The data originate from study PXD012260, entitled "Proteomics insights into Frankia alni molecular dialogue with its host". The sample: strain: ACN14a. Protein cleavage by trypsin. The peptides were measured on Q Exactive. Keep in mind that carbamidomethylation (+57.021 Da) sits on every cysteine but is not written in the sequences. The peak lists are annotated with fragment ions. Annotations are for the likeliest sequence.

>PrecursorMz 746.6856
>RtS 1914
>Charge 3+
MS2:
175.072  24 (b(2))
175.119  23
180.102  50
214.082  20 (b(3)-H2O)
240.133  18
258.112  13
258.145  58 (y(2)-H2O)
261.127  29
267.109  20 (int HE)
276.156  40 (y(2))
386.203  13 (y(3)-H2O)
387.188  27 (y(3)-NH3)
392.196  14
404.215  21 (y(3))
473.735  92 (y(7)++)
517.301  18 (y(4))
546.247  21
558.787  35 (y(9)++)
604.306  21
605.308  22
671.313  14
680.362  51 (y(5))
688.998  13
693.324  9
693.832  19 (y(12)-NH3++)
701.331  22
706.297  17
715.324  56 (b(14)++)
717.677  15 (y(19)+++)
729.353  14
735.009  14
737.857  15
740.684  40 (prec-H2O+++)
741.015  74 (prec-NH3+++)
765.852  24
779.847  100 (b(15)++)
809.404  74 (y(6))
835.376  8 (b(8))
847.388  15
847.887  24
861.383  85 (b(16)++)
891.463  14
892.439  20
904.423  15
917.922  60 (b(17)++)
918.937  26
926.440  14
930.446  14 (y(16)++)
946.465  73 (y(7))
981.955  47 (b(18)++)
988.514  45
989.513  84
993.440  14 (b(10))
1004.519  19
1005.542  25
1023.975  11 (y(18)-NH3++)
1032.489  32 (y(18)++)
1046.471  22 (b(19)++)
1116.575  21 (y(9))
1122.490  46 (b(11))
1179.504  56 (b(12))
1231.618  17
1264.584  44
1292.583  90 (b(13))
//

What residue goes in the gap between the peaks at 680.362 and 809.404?
The match is glutamate (E): gap 129.042, residue mass 129.043.

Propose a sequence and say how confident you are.
1) SSGFGRENGTEGLHEYLQEK - very high